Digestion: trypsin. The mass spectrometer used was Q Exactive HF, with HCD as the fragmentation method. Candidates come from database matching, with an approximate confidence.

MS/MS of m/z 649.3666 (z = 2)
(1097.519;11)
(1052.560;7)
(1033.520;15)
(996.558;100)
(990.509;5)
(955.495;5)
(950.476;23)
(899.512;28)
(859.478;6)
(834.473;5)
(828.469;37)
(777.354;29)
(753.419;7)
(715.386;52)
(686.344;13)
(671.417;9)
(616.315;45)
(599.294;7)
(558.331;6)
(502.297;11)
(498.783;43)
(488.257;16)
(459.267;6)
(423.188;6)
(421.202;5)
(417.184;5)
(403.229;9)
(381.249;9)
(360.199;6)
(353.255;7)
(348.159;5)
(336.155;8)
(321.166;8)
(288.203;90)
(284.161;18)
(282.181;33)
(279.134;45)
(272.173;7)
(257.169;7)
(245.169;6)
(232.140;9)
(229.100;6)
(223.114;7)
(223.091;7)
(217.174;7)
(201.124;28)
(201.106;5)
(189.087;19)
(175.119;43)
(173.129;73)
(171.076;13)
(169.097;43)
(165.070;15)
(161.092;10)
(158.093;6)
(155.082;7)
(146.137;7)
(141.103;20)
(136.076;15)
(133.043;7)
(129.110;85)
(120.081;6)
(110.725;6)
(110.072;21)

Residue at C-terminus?
R (arginine).

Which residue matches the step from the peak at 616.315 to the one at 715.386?
The interval measures 99.071 and matches valine (V), residue mass 99.068.

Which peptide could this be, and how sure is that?
  TSLPALVQQQGR, probability 0.99

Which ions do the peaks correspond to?
175.119 [y1 +R]; 232.140 [y2 +G]; 360.199 [y3 +Q]; 488.257 [y4 +Q]; 616.315 [y5 +Q]; 715.386 [y6 +V]; 828.469 [y7 +L]; 899.512 [y8 +A]; 996.558 [y9 +P]; 498.783 [y9²⁺]; 189.087 [b2 +TS]; 158.093 [y1-NH3]; 599.294 [y5-NH3]; 171.076 [b2-H2O]; 284.161 [b3-H2O]; 161.092 [a2]; 282.181 [int LPA]; 381.249 [int PALV]

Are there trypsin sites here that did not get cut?
No, none.

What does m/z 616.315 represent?
Ion: y5. m/z: 616.315. Corresponds to the last 5 residues (QQQGR), charge 1+.

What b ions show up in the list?
b2.